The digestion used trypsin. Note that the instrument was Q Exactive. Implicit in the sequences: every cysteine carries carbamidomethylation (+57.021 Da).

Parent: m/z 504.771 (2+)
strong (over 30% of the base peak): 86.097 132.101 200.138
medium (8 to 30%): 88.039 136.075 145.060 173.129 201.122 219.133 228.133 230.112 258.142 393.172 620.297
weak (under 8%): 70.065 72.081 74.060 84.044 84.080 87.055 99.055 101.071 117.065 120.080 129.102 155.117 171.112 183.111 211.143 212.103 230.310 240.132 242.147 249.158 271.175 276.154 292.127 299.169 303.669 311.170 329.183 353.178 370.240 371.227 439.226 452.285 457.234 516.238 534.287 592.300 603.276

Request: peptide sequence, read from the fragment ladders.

The 2+ precursor ion, m/z 504.771, has neutral mass 1007.527 Da.

y ions, from the C-terminus, starting at water plus a proton (19.018):
y1 132.101: +113.083 = L/I
y2 219.133: +87.032 = S
y3 276.154: +57.021 = G
Remainder from the last y ion to MH+: 732.38 = a gap, not read here

The b series is read from the N-terminus and starts from a proton (1.007):
b2 228.133: +227.126 = possibly A + R, or L/I + N, or Q + V
b3 329.183: +101.050 = T
b4 457.234: +128.051 = Q
b5 620.297: +163.063 = Y

b 620.297 plus y 276.154 differs from the neutral mass plus two protons by 113.09 = L/I

Partial sequence: [227.126]TQYLGSL. L is written for L/I.

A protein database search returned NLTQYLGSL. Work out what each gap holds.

227.126 = NL (calculated 227.127)
The whole peptide comes to 1007.529 Da, against 1007.527 measured.

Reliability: 99%
Matched peaks:
74.060 → imm T
84.044 → imm Q-NH3
86.097 → imm L/I
87.055 → a1
101.071 → imm Q
117.065 → int. GS-CO
132.101 → y1
136.075 → imm Y
145.060 → int. GS
171.112 → int. LG
200.138 → a2
201.122 → y2-H2O
212.103 → int. TQ-H2O
219.133 → y2
228.133 → b2
230.112 → int. TQ
258.142 → y3-H2O
276.154 → y3
292.127 → int. QY
311.170 → b3-H2O
329.183 → b3
371.227 → y4-H2O
393.172 → int. TQY
439.226 → b4-H2O
457.234 → b4
534.287 → y5-H2O
603.276 → b5-NH3
620.297 → b5